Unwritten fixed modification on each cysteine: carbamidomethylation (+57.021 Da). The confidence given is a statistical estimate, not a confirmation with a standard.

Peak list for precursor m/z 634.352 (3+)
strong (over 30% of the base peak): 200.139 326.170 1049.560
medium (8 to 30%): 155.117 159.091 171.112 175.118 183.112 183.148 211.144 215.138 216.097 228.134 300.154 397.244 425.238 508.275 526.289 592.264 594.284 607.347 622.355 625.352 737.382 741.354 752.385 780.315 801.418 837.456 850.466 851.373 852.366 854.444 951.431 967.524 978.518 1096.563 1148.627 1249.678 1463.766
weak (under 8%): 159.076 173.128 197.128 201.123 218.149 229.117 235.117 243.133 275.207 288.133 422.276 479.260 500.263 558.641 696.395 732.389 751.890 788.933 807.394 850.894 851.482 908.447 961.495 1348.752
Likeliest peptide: NLPLDVTVAQLDAEFKK
Probability correct: 0.99
Elemental formula: C86H141N21O27 | Theoretical neutral mass: 1900.0306 Da | Backbone bonds with an ion: 13 of 16 | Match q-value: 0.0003 | Neutral mass: 1900.034 Da | Order not shown by the fragments: N1-L2, A13-E14
Fragment ions: 200.139 is a2, 326.170 is internal PLD, 1049.560 is y9, 837.456 is y15(2+), 1249.678 is y11, 850.466 is y7, 737.382 is y6, 300.154 is internal LDA, 1148.627 is y10, 228.134 is b2, 425.238 is internal PLDV, 978.518 is y8, 625.352 is internal PLDVTV, 622.355 is y5, 526.289 is y14(3+), 1463.766 is y13, 732.389 is y13(2+), 961.495 is y8-NH3, 422.276 is y3, 558.641 is y15(3+), 788.933 is y14(2+), 1348.752 is y12, 275.207 is y2

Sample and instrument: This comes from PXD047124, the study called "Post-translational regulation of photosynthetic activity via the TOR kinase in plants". The sample was prepared from Nicotiana benthamiana. Experimental condition: material: leaf; treatment: vehicle (DMSO). The proteins were cleaved with trypsin. How were the spectra acquired? On Q Exactive, using HCD.